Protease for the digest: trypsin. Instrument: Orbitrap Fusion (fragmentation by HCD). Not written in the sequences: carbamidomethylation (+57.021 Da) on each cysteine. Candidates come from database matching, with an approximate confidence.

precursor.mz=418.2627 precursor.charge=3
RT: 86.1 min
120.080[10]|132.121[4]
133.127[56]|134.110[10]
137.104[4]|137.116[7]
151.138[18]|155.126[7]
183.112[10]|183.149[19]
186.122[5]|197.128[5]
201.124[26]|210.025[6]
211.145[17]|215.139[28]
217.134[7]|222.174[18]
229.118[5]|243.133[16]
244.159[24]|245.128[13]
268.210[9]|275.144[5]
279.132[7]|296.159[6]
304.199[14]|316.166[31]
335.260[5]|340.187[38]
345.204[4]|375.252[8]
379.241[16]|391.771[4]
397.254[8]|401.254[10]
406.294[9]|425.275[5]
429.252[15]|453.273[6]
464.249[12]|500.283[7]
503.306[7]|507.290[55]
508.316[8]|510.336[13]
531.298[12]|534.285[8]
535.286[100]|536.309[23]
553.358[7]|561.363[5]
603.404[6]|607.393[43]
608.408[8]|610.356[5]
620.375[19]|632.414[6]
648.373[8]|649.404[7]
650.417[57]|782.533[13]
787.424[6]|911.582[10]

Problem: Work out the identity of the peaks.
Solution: 120.080 -> immonium F | 133.127 -> y1-H2O | 134.110 -> y1-NH3 | 151.138 -> y1 | 215.139 -> a2 | 222.174 -> y2 | 243.133 -> b2 | 316.166 -> int(PFA) | 335.260 -> y3 | 391.771 -> y7²⁺ | 406.294 -> y4 | 500.283 -> int(PFAIA) | 553.358 -> y5 | 650.417 -> y6 | 782.533 -> y7 | 911.582 -> y8

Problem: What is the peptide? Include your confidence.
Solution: IEVEK[Label:2H(4)]PFAIAK[Label:2H(4)], 0.99

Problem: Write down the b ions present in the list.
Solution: b2.

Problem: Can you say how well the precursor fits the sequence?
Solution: The error is -1.2 ppm relative to the theoretical m/z of 418.2632.

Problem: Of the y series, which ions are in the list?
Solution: y1, y2, y3, y4, y5, y6, y7 and y8.

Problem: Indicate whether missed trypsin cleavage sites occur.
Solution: Missed cleavages: none.